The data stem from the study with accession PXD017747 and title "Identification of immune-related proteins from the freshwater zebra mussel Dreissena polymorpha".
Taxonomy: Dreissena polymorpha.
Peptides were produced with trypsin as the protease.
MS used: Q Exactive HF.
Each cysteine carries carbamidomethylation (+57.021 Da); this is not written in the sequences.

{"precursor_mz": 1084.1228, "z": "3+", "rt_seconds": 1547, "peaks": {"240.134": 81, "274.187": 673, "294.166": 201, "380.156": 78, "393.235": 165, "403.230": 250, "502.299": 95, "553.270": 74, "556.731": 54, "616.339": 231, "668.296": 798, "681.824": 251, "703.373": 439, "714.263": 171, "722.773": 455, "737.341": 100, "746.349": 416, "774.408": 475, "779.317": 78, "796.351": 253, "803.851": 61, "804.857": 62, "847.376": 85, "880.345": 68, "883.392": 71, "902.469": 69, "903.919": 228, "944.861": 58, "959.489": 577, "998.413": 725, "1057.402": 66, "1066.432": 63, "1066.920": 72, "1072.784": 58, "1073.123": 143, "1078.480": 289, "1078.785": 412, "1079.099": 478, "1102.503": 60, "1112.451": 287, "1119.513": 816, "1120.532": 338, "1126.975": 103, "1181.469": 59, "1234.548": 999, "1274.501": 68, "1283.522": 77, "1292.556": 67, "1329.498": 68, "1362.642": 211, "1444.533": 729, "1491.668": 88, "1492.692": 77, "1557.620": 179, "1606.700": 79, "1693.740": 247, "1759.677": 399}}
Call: RHVCDQSDNCGDLSDEKDCGQASNVEVR
Assignment confidence: 0.99
Chemical formula: C124H200N44O53S3; Error: -0.1 ppm; Matched intensity: 84%; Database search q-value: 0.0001; Neutral mass: 3249.347 Da
Fragment ions: {"274.187": "y2", "294.166": "b2", "393.235": "b3", "403.230": "y3", "502.299": "y4", "553.270": "b4", "556.731": "b9^2+", "616.339": "y5", "668.296": "b5", "681.824": "y12^2+", "703.373": "y6", "714.263": "b12-NH3^2+", "722.773": "b12^2+", "737.341": "y13-H2O^2+", "746.349": "y13^2+", "774.408": "y7", "779.317": "b13^2+", "796.351": "b6", "803.851": "y14^2+", "847.376": "y15^2+", "880.345": "b15^2+", "883.392": "b7", "902.469": "y8", "903.919": "y16^2+", "944.861": "b16^2+", "959.489": "y9", "998.413": "b8", "1057.402": "b18-H2O^2+", "1066.432": "b18^2+", "1102.503": "y10-NH3", "1112.451": "b9", "1119.513": "y10", "1126.975": "y20^2+", "1234.548": "y11", "1274.501": "b22^2+", "1283.522": "y23-NH3^2+", "1329.498": "b11", "1362.642": "y12", "1444.533": "b12", "1491.668": "y13", "1557.620": "b13", "1606.700": "y14", "1693.740": "y15", "1759.677": "b15"}